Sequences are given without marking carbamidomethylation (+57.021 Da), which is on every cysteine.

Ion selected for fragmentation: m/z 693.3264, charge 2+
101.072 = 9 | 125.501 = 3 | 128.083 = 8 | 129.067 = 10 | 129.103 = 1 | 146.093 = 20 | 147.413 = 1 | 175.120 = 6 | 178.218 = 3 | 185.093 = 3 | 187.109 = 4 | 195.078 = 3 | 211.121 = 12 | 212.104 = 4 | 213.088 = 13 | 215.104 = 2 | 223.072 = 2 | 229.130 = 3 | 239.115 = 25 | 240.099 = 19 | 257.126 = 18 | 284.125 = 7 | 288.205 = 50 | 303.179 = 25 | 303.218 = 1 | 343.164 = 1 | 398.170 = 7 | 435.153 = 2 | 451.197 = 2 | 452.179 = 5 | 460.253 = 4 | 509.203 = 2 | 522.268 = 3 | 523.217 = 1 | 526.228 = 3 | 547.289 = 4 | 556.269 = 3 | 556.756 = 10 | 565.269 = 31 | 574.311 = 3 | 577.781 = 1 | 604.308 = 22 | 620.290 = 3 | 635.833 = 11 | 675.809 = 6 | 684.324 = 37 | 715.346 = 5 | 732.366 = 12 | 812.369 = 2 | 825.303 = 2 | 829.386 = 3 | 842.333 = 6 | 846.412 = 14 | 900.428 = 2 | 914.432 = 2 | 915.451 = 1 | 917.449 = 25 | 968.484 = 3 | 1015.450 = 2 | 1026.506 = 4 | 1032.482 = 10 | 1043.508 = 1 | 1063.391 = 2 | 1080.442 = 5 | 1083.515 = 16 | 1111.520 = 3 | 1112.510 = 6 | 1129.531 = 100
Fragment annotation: y11+ (1129.53) | y2+ (288.21) | precursor-H2O++ (684.32) | y11++ (565.27) | y9+ (917.45) | b2-H2O+ (239.12) | y6+ (604.31) | b2-NH3+ (240.10) | b2+ (257.13) | y8+ (846.41) | int PD (213.09) | y7+ (732.37) | y10+ (1032.48) | y11-NH3++ (556.76) | a1+ (101.07) | int PDA (284.13) | int PDAN (398.17) | y1+ (175.12) | y11-NH3+ (1112.51) | b11-H2O+ (1080.44) | b4-NH3+ (452.18) | y7-NH3+ (715.35) | y4+ (460.25) | y5+ (547.29) | int PDANQ (526.23) | y11-H2O++ (556.27) | y8-NH3+ (829.39) | y12-H2O++ (620.29) | int PD-CO (185.09) | a2+ (229.13) | y11-H2O+ (1111.52) | b4-H2O+ (451.20) | y9-NH3+ (900.43) | y10-NH3+ (1015.45) | b5-NH3+ (523.22)
Possible identities: {"QQPDANQGSGDLR": "99%"}
PTMs: none; Molecular formula: C54H88N20O23; Intensity explained: 74%; Backbone bonds with an ion: 10 of 12; Precursor neutral mass: 1384.638 Da; Order not fixed by the main ion series: G10-D11

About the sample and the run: Sample details: run type: standard; material: synthetic tryptic peptide pool. Spectra from Orbitrap Fusion ETD, fragmentation method HCD. The peptides are synthetic standards.